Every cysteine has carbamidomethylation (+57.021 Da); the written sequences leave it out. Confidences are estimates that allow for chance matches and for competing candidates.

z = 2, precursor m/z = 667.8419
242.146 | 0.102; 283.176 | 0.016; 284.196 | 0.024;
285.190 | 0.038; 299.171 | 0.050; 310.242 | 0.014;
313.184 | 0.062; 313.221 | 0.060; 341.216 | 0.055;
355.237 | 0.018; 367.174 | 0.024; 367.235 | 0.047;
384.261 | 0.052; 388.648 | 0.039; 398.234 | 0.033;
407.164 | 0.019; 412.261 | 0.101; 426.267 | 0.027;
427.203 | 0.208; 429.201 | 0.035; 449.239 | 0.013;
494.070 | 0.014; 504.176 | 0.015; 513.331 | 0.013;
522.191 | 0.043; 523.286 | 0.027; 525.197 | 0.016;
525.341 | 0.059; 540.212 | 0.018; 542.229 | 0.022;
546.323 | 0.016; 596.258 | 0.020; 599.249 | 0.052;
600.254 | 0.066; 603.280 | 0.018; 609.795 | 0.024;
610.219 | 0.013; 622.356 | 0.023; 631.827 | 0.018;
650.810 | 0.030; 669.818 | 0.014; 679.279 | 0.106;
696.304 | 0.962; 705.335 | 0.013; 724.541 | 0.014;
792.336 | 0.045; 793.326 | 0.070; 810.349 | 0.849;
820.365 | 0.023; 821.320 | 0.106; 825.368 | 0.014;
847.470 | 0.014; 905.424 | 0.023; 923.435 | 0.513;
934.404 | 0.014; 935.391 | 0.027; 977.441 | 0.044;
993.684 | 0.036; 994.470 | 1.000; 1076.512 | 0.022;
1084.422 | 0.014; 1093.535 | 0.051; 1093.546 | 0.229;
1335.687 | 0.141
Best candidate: GALVAINPGDHDR
Estimated confidence: 99%
Molecular formula: C56H91N19O19 | Explained intensity: 78% | Backbone bonds with an ion: 8 of 12 | Stretches of unproven order: G1-L3, H11-R13
Explained peaks:
242.15 b3
284.20 int(ALV)
299.17 int(AIN)
313.22 a4
341.22 b4
384.26 a5
407.16 int(PGDH)
412.26 b5
427.20 y3
522.19 int(PGDHD)
525.20 y4-NH3
525.34 b6
542.23 y4
599.25 y5
622.36 b7-NH3
679.28 y6-NH3
696.30 y6
792.34 y7-H2O
793.33 y7-NH3
810.35 y7
905.42 y8-H2O
923.44 y8
977.44 y9-NH3
994.47 y9
1076.51 y10-NH3
1093.54 y10

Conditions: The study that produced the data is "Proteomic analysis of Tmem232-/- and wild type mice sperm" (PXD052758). Material from Mus musculus was analysed. Sperm lysed in 8 M urea with protease inhibitors, sonicated, BCA-quantified, trypsin-digested, TMT-labelled; UPLC coupled to timsTOF Pro; MaxQuant search against UniProt mouse. Conditions of this sample: material: sperm from caudal epididymis; time: 8 weeks old; multiplexed genotypes: Tmem232 knockout and wild type. Proteins were subjected to digestion with trypsin. Instrument | timsTOF Pro. Fragment m/z values are singly charged equivalents where a charge could be assigned, and as recorded otherwise.